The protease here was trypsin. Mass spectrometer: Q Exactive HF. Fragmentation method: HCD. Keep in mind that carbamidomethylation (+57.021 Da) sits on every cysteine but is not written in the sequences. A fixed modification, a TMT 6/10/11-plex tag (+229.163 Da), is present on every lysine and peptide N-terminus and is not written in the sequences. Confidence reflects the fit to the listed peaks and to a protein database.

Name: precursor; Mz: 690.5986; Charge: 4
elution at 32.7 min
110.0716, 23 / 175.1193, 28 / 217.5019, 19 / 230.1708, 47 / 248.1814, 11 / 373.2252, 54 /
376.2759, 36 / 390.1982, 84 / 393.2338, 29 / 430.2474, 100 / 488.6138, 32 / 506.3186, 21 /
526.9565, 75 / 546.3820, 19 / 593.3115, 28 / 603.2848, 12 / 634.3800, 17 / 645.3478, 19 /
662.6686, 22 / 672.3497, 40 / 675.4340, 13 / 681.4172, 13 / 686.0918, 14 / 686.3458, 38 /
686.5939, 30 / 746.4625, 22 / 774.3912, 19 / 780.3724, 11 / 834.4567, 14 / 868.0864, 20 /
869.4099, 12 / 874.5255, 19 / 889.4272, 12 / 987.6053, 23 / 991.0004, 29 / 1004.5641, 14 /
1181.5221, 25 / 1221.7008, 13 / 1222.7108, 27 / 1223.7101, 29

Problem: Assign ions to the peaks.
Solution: b4++ 390.1982; b9+++ 526.9565; tag ion 230.1708; prec-NH3++++ 686.3458; b8+++ 488.6138; prec-NH3++++ M+1 686.5939; y14++ 991.0004; b1+ 393.2338; y1+ 175.1193; y9+ 1181.5221; imm(H) 110.0716; b12+++ 662.6686; y6+ 774.3912; y5+ 645.3478; prec-H2O++++ 686.0918; b15+++ 780.3724

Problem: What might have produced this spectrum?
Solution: {"YRDDIVKDDYEDESHVFR": "near certain, 99%"}
Further peaks fit a co-eluting peptide: YLQAEAVK [z=2] - y1+ 376.2759; b2+ 506.3186; y3+ 546.3820; b3+ 634.3800; y5+ 746.4625; b5+ 834.4567; y6+ 874.5255; y7+ 987.6053; b7+ 1004.5641